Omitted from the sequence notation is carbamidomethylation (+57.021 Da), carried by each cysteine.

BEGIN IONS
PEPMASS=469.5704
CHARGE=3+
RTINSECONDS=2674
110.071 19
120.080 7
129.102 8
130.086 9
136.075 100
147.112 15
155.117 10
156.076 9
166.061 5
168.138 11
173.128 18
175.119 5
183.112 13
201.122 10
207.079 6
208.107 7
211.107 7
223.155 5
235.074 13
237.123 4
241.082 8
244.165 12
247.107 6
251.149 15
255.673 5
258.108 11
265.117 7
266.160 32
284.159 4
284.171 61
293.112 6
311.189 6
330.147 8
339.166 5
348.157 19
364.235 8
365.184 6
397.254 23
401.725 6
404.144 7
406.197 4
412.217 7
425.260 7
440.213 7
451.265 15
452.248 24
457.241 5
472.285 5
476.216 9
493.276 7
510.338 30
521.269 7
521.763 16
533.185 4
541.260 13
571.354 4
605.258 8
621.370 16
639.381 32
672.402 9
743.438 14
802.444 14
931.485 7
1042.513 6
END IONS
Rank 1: M(+15.99)SIQEYELIHK (almost certain)
Modifications: oxidation on M1; Backbone bonds with an ion: 9 of 10; Measured neutral mass: 1405.689 Da; Residues the ladder does not order: M1-S2
Matched peaks: Imm-H = 110.071; y1-H2O = 129.102; y1-NH3 = 130.086; Imm-Y = 136.075; y1 = 147.112; int(SI-CO) = 173.128; int(SI-H2O) = 183.112; int(SI) = 201.122; a2 = 207.079; int(IH-CO) = 223.155; b2 = 235.074; int(IH) = 251.149; y4^2+ = 255.673; int(QE) = 258.108; int(EY-CO) = 265.117; y2-H2O = 266.160; b3-CH4SO = 284.159; y2 = 284.171; int(EY) = 293.112; y5-H2O^2+ = 311.189; b3-H2O = 330.147; b3 = 348.157; int(LIH) = 364.235; y3 = 397.254; y6^2+ = 401.725; int(YEL) = 406.197; b4-CH4SO = 412.217; y7-H2O^2+ = 457.241; b4 = 476.216; int(ELIH) = 493.276; y4 = 510.338; y8-H2O^2+ = 521.269; y8-NH3^2+ = 521.763; b5-CH4SO = 541.260; b5 = 605.258; y5-H2O = 621.370; y5 = 639.381; y6 = 802.444; y7 = 931.485; y8-NH3 = 1042.513

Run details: Taxonomy: Homo sapiens. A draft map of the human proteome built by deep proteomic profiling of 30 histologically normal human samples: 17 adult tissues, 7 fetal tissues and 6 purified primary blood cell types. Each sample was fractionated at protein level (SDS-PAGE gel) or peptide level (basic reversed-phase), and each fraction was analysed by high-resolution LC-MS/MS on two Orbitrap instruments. Recorded for this sample: clinical group: histologically normal; time: adult; material: retina; extract: basic reversed-phase peptide fractionation; method: basic reversed-phase fractionation, LTQ Orbitrap Elite; fraction: 08. enzyme=trypsin. Spectra were acquired by HCD fragmentation.